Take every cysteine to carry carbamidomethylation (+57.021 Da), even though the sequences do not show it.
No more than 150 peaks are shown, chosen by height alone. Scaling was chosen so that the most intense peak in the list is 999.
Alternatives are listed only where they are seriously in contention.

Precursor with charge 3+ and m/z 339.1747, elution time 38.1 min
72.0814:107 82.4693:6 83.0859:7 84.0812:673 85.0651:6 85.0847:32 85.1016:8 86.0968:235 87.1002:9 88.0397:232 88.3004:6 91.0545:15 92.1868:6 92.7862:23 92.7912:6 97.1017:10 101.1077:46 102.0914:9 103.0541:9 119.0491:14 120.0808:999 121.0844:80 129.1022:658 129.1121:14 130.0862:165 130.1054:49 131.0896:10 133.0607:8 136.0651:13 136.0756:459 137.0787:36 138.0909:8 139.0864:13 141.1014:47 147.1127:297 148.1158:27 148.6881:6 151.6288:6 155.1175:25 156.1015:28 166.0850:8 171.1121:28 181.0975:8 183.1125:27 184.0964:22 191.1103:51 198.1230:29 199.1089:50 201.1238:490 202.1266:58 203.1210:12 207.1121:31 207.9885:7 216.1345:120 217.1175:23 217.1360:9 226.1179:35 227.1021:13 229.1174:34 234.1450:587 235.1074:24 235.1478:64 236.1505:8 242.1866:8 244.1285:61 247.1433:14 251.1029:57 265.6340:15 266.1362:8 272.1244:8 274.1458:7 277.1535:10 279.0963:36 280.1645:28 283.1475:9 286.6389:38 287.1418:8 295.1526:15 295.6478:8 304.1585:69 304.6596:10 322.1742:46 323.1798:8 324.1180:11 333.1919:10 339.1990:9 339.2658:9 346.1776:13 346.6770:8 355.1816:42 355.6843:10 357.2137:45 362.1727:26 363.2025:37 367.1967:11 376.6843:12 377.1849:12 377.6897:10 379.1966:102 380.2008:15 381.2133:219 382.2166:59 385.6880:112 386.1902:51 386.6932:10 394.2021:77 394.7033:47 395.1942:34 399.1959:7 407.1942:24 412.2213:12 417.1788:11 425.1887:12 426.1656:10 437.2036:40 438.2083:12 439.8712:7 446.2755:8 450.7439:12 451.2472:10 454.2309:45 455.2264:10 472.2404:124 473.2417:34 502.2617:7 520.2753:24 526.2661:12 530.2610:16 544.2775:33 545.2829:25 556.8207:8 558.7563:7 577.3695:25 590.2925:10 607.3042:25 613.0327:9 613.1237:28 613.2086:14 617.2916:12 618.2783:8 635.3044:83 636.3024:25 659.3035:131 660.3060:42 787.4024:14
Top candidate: DLKDYFSK
Certainty: almost certain
Next best: none
Modifications: none | Elemental formula: C47H70N10O15 | Calculated monoisotopic mass: 1014.5022 Da | Precursor mass error: +0.1 ppm | Bond coverage: 7 of 7 | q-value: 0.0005 | Protein match: Heterogeneous nuclear ribonucleoprotein D0 (HNRNPD, Q14103) | Observed mass: 1014.502 Da
Explained peaks:
| m/z | ion |
|---|---|
| 147.1127 | y1 |
| 234.1450 | y2 |
| 381.2133 | y3 |
| 191.1103 | y3^2+ |
| 544.2775 | y4 |
| 659.3035 | y5 |
| 787.4024 | y6 |
| 394.2021 | y6^2+ |
| 450.7439 | y7^2+ |
| 229.1174 | b2 |
| 357.2137 | b3 |
| 472.2404 | b4 |
| 635.3044 | b5 |
| 129.1022 | y1-18 |
| 130.0862 | y1-17 |
| 216.1345 | y2-18 |
| 217.1175 | y2-17 |
| 363.2025 | y3-18 |
| 526.2661 | y4-18 |
| 385.6880 | y6-17^2+ |
| 454.2309 | b4-18 |
| 617.2916 | b5-18 |
| 618.2783 | b5-17 |
| 88.0397 | a1 |
| 201.1238 | a2 |
| 607.3042 | a5 |
| 207.1121 | int(FS-28) |
| 235.1074 | int(FS) |
| 242.1866 | int(LK) |
| 244.1285 | int(KD) |
| 251.1029 | int(DY-28) |
| 279.0963 | int(DY) |
| 407.1942 | int(KDY) |
| 426.1656 | int(DYF) |
| 520.2753 | int(LKDY) |
| 84.0812 | immonium K-17 |
| 86.0968 | immonium L/I |
| 101.1077 | immonium K |
| 120.0808 | immonium F |
| 136.0756 | immonium Y |
| 85.0847 | immonium K-17 isotope |
| 87.1002 | immonium L/I isotope |
| 121.0844 | immonium F isotope |
| 130.1054 | y1-18 isotope |
| 131.0896 | y1-17 isotope |
| 137.0787 | immonium Y isotope |
| 148.1158 | y1 isotope |
| 202.1266 | a2 isotope |
| 217.1360 | y2-18 isotope |
| 235.1478 | y2 isotope |
| 236.1505 | y2 2nd isotope |
| 382.2166 | y3 isotope |
| 386.1902 | y6-17^2+ isotope |
| 386.6932 | y6-17^2+ 2nd isotope |
| 394.7033 | y6^2+ isotope |
| 451.2472 | y7^2+ isotope |
| 473.2417 | b4 isotope |
| 545.2829 | y4 isotope |
| 636.3024 | b5 isotope |
| 660.3060 | y5 isotope |

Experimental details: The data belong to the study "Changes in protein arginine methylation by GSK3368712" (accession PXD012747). Taxonomy: Homo sapiens. The protease used was trypsin. The experiment used HCD for fragmentation.